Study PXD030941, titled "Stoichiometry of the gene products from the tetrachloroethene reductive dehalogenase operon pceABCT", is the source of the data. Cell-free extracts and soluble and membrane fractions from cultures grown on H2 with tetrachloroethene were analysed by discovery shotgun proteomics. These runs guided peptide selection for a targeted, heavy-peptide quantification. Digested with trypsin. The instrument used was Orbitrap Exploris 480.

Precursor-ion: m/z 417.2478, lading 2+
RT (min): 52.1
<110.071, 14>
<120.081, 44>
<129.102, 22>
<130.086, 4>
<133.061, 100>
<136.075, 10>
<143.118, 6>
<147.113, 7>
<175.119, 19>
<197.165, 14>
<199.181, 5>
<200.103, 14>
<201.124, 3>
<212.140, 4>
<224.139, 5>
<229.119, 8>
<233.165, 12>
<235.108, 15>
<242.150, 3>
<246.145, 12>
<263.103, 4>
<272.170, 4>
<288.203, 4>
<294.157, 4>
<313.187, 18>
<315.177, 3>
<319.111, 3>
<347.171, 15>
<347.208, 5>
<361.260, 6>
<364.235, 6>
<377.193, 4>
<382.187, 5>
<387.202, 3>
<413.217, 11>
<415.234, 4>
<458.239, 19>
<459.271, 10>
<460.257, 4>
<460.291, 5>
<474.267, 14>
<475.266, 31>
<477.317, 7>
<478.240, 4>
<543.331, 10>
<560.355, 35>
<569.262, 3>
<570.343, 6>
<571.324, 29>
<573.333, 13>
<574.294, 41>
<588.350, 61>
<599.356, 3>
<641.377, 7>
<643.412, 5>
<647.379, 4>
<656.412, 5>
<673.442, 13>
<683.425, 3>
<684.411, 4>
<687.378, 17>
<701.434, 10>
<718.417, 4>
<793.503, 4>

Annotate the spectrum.
133.061 -> y1 +N | 246.145 -> y2 +L | 347.208 -> b3 +KFA | 475.266 -> b4 +Q | 588.350 -> b5 +I | 701.434 -> b6 +L | 229.119 -> y2-NH3 | 458.239 -> b4-NH3 | 570.343 -> b5-H2O | 571.324 -> b5-NH3 | 683.425 -> b6-H2O | 684.411 -> b6-NH3 | 560.355 -> a5 | 673.442 -> a6 | 200.103 -> AQ internal | 242.150 -> QI internal | 313.187 -> AQI internal | 347.171 -> FAQ internal | 460.257 -> FAQI internal | 120.081 -> imm F

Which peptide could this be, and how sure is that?
KFAQILN [highly likely, 90%]

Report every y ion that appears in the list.
y1 and y2.

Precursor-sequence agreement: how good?
Error in ppm: +0.4 (calculated m/z 417.2476).

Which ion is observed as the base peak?
At m/z 133.061 the ion is y1, which denotes the last residue (N), charge 1+.

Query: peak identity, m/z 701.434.
At m/z 701.434 the ion is b6, which denotes the first 6 residues (KFAQIL), charge 1+.